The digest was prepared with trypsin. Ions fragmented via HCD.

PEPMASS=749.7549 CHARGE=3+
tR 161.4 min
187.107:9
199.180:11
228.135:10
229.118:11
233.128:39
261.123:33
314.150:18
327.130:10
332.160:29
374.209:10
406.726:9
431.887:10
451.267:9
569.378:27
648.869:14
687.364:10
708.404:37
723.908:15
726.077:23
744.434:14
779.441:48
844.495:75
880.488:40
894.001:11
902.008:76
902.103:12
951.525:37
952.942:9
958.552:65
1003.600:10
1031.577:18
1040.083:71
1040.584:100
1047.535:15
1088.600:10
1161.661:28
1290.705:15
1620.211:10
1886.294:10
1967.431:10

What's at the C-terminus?
R, arginine.

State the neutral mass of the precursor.
Taking the proton mass 1.00728 off the m/z and then multiplying by 3 gives 2246.243 Da.

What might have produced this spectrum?
APYLDKLREPLATAGSLLYR
Assignment confidence: near certain

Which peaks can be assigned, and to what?
* 229.118 = internal-LD
* 233.128 = internal-PY-CO
* 261.123 = internal-PY
* 314.150 = b3-H2O
* 332.160 = b3
* 374.209 = internal-PYL
* 451.267 = y3
* 648.869 = b11(2+)
* 708.404 = y6
* 723.908 = y13(2+)
* 726.077 = y19(3+)
* 779.441 = y7
* 844.495 = y15(2+)
* 880.488 = y8
* 902.008 = y16(2+)
* 951.525 = y9
* 958.552 = y17(2+)
* 1031.577 = y18-NH3(2+)
* 1040.083 = y18(2+)
* 1040.584 = y18(2+) iso1
* 1088.600 = y19(2+)
* 1161.661 = y11
* 1290.705 = y12